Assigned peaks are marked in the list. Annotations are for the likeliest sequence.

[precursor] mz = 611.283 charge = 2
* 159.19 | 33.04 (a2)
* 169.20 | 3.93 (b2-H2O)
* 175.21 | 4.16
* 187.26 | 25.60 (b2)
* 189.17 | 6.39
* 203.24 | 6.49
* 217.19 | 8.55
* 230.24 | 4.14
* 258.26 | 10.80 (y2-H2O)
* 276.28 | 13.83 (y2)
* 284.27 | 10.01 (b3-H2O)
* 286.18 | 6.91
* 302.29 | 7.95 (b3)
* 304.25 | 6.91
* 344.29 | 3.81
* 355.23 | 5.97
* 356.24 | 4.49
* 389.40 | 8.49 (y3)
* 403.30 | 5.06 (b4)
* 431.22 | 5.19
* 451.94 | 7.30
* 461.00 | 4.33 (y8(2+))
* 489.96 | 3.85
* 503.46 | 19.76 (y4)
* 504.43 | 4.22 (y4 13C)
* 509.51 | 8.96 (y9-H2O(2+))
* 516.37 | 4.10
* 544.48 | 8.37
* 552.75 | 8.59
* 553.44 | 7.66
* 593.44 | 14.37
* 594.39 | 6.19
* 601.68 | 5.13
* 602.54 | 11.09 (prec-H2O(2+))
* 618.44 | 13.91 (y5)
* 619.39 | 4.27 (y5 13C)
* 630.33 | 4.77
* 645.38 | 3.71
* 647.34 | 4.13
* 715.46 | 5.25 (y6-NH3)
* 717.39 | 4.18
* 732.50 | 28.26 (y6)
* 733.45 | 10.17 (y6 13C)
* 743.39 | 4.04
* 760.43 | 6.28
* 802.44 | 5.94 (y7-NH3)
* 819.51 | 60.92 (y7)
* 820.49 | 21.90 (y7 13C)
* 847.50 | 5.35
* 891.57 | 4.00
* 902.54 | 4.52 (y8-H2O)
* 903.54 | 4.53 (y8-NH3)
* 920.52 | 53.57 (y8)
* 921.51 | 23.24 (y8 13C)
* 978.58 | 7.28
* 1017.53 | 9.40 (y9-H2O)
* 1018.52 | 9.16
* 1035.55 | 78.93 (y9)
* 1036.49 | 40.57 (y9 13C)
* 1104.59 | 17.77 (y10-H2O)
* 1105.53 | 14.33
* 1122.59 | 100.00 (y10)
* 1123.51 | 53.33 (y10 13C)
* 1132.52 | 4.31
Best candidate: VSDTSNDNIEK (near certain, 99%)
Share of listed intensity explained: 78% | Cleavages seen: 9 of 10 | Precursor neutral mass: 1220.551 Da | Stretches of unproven order: E10-K11

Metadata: The protease here was trypsin. Which instrument and fragmentation? Orbitrap Fusion Lumos and HCD. Fragment m/z values are accurate only to about 0.5.